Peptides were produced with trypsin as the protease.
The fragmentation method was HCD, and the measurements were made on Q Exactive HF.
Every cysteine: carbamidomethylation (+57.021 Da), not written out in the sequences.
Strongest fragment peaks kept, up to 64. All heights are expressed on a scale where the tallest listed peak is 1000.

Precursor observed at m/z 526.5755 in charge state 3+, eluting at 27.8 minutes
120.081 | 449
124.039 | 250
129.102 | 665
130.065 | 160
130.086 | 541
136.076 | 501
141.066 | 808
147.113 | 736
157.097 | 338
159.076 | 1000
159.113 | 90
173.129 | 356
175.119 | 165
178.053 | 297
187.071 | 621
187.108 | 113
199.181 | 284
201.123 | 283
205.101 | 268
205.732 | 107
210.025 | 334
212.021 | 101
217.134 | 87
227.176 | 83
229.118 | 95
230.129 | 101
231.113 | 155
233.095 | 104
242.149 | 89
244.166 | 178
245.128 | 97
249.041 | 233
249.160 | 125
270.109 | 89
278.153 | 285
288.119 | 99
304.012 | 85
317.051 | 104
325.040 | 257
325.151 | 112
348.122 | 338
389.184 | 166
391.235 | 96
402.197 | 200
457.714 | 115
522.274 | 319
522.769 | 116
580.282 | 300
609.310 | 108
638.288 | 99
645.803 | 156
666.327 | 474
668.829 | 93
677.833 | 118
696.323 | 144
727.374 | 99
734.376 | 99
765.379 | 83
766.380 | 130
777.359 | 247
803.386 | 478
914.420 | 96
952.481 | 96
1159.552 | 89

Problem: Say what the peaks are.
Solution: 147.113 is y1+; 278.153 is y2+; 522.274 is y4+; 609.310 is y5+; 666.327 is y6+; 803.386 is y7+; 402.197 is y7++; 522.769 is y9++; 1159.552 is y10+; 580.282 is y10++; 645.803 is y11++; 696.323 is y12++; 187.071 is b2+; 288.119 is b3+; 129.102 is y1-H2O+; 130.086 is y1-NH3+; 325.151 is y6-NH3++; 914.420 is y8-NH3+; 457.714 is y8-NH3++; 270.109 is b3-H2O+; 159.076 is a2+; 201.123 is internal-DL-CO; 205.101 is internal-TM-CO; 217.134 is internal-PF-CO; 229.118 is internal-DL; 233.095 is internal-TM; 242.149 is internal-LQ; 245.128 is internal-PF; 348.122 is internal-TMD; 389.184 is internal-GSPF; 120.081 is immonium F

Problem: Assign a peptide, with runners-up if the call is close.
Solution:
* GETMDLQHGSPFMK: very strong, 99%

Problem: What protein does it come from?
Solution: L-lactate dehydrogenase A-like 6A (LDHAL6A, Q6ZMR3), residues 60 to 73.

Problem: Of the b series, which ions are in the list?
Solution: b2 and b3.

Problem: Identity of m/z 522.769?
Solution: Ion y9++ is the peak at m/z 522.769: the last 9 residues (LQHGSPFMK), charge 2+.